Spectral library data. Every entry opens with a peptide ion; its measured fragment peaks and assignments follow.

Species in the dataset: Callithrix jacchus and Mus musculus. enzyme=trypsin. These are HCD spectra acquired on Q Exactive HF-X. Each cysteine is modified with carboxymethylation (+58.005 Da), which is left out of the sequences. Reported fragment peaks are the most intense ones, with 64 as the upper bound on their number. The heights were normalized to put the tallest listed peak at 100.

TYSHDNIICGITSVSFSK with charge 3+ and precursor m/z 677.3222
```
143.118 22%;
147.113 33% y1;
157.134 23%;
159.092 22%;
171.113 26%;
175.119 50%;
183.113 25%;
185.129 27%;
185.164 47%;
187.144 19%;
197.128 27%;
199.180 27%;
213.159 45%;
215.139 45%;
219.043 26%;
225.123 17%;
227.175 22%;
228.133 33%;
234.145 32% y2;
237.124 23% a2;
243.134 19%;
247.109 27% b2-H2O;
251.150 44%;
284.197 42%;
289.192 22%;
290.081 23%;
304.217 23%;
317.187 21%;
364.232 51%;
381.214 17% y3;
389.148 18%;
402.189 28%;
417.219 18%;
418.234 21%;
468.244 56% y4;
567.314 18% y5;
569.819 28%;
603.325 23%;
633.373 52%;
634.375 54%;
654.348 50% y6;
673.380 25%;
718.274 53% b6;
747.401 39%;
755.393 94% y7;
803.368 30% a7;
813.351 19% b7-H2O;
814.346 20% b7-NH3;
831.357 100% b7;
859.424 44%;
925.490 31% y9;
944.448 22% b8;
958.500 41%;
959.490 18%;
981.524 51%;
982.513 21%;
990.481 19%;
991.479 38%;
1086.512 61% y10;
1088.549 16%;
1142.622 26%;
1162.466 27% b10;
1200.613 17%;
1201.621 31%
```
Probability correct: 99%

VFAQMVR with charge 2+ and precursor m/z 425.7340
```
63.324 3%;
70.066 11%;
70.234 3%;
70.619 2%;
71.308 3%;
72.081 100% imm. V;
84.081 7%;
86.097 20%;
101.071 3% imm. Q;
112.087 4% imm. R-NH3;
120.081 84% imm. F;
136.076 5%;
175.119 15% y1;
191.118 6% int FA-CO;
200.104 5% int AQ;
213.067 3%;
213.098 5%;
213.119 11%;
213.139 7%;
213.169 3%;
213.643 4%;
213.675 6%;
219.113 4% int FA;
219.149 59% a2;
235.697 3%;
247.117 3%;
247.143 17% b2;
274.187 3% y2;
281.098 3%;
304.195 12%;
322.888 3%;
331.143 3% int AQM;
405.226 8% y3;
533.284 9% y4;
604.322 37% y5;
605.511 3%;
735.796 3%;
751.385 5% y6
```
Probability correct: 99%